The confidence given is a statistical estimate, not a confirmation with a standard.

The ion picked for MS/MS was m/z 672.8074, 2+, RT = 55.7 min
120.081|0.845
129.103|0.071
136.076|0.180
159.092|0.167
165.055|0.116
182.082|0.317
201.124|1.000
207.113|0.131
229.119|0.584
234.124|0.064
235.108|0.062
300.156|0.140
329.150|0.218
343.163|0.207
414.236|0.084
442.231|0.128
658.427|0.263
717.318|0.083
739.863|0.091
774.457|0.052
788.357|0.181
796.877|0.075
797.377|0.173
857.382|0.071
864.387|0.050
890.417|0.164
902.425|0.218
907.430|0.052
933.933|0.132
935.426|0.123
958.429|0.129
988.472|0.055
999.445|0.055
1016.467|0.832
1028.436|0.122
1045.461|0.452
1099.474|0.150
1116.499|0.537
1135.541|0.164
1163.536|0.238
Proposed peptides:
1. DLASTREENFY - near certain
Calculated monoisotopic mass: 1343.5994 Da
Precursor mass error: +0.7 ppm
Explained intensity: 72%
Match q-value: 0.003
Organism: Homo sapiens
Peaks accounted for: 182.08 y_1, 329.15 y_2, 857.38 y_6, 958.43 y_7, 1045.46 y_8, 1116.50 y_9, 229.12 b_2, 300.16 b_3, 902.43 b_8, 1016.47 b_9, 1163.54 b_10, 1028.44 y_8-NH3, 1099.47 y_9-NH3, 999.45 b_9-NH3, 201.12 a_2, 988.47 a_9, 1135.54 a_10, 120.08 F immonium, 136.08 Y immonium

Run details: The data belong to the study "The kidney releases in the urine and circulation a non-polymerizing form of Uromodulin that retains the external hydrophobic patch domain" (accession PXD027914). Sample source (organism): Homo sapiens. Sample conditions: method: Orbitrap Fusion Lumos, chymotrypsin digest, EThcD. Cleaved with chymotrypsin. For these spectra the fragmentation method was HCD.